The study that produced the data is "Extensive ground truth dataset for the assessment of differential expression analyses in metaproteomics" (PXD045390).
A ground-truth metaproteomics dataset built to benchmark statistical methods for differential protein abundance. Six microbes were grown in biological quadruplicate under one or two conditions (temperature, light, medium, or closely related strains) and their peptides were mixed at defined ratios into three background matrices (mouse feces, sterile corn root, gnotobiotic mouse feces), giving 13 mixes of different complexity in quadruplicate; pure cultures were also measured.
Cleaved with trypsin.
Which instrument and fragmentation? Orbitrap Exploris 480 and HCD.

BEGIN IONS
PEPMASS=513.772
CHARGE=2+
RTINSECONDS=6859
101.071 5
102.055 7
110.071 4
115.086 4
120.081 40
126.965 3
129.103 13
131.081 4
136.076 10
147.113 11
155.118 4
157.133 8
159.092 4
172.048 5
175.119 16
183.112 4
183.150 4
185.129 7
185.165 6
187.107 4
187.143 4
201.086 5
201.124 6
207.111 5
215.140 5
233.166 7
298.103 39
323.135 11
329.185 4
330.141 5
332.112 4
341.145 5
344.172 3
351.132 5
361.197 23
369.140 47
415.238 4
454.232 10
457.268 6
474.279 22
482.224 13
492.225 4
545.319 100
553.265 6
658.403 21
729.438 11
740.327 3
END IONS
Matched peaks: 175.119 -> y1, 361.197 -> y2, 474.279 -> y3, 545.319 -> y4, 658.403 -> y5, 729.438 -> y6, 298.103 -> b3, 369.140 -> b4, 482.224 -> b5, 553.265 -> b6, 344.172 -> y2-NH3, 351.132 -> b4-H2O, 341.145 -> a4, 454.232 -> a5, 157.133 -> int. AI-CO, 185.129 -> int. AI, 201.086 -> int. EA, 101.071 -> immonium Q, 102.055 -> immonium E, 159.092 -> immonium W
Possible identities:
#1 (-17.03)-QGEAIALWR (confidence 99%)
Elemental formula: C47H71N13O13
Calculated mass: 1025.5294 Da
Bond coverage: 6 of 8
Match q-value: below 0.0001
Protein's organism: Rhizobium johnstonii